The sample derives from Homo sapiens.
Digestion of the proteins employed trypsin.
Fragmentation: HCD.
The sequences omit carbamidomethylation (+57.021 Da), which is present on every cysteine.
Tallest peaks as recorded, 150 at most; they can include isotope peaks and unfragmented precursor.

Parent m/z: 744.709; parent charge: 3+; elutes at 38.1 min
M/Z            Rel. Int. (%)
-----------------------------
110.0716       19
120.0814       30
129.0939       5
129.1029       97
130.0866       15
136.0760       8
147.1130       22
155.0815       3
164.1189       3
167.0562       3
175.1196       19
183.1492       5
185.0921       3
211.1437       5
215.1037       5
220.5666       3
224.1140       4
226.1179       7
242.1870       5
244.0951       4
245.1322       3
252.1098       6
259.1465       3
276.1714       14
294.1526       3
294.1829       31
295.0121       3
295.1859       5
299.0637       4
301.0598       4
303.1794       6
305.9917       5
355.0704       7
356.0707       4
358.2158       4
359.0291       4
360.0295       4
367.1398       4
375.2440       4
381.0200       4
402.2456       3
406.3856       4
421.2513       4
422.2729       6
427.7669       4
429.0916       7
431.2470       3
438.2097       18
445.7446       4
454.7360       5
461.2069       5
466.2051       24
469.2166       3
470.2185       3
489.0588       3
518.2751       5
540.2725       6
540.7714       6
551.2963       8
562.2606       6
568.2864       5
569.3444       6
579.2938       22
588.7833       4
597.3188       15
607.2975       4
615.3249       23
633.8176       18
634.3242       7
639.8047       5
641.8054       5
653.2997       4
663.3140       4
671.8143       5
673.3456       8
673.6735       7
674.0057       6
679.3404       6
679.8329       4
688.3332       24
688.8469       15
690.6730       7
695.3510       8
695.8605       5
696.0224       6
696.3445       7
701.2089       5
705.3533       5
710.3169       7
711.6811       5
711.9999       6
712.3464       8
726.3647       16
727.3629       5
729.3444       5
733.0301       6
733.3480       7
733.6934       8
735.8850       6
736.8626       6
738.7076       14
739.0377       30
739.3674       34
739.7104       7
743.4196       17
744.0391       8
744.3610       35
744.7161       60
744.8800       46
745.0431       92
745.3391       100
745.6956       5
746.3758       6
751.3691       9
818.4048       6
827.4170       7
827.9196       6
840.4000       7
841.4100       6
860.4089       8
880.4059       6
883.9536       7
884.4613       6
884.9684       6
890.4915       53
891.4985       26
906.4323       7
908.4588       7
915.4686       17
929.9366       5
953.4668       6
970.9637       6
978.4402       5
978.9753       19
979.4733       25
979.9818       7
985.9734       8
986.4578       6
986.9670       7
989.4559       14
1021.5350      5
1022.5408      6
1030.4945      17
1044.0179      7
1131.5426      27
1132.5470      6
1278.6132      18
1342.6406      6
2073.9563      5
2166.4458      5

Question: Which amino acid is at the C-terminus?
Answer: K (lysine).

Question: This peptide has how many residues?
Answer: A total of 18 residues.

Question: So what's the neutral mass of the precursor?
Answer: Taking the proton mass 1.00728 off the m/z and then multiplying by 3 gives 2231.105 Da.

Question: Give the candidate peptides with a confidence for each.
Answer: VDNHLFNKENMPSHFKFK
Estimated probability: 99%

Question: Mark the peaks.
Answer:
mz,ion
147.1130,y1+ +K
294.1829,y2+ +F
422.2729,y3+ +K
569.3444,y4+ +F
890.4915,y7+ +PSH
445.7446,y7++
1021.5350,y8+ +M
568.2864,y9++ +N
827.4170,y13++
883.9536,y14++ +L
673.3456,y16+++ +NH
711.6811,y17+++ +D
215.1037,b2+ +VD
466.2051,b4+ +NH
579.2938,b5+ +L
726.3647,b6+ +F
840.4000,b7+ +N
1342.6406,b11+
671.8143,b11++
129.1029,y1-H2O+
130.0866,y1-NH3+
276.1714,y2-H2O+
688.3332,y11-NH3++
818.4048,y13-H2O++
562.2606,b5-NH3+
540.2725,b9-H2O++
663.3140,b11-NH3++
438.2097,a4+
551.2963,a5+
738.7076,p-H2O+++
739.0377,p-NH3+++
367.1398,internal-DNH
597.3188,internal-PSHFK
110.0716,immonium H
120.0814,immonium F
295.1859,y2+ isotope
540.7714,b9-H2O++ isotope
727.3629,b6+ isotope
739.3674,p-NH3+++ isotope
827.9196,y13++ isotope
841.4100,b7+ isotope
884.4613,y14++ isotope
884.9684,y14++ 2nd isotope
891.4985,y7+ isotope
1022.5408,y8+ isotope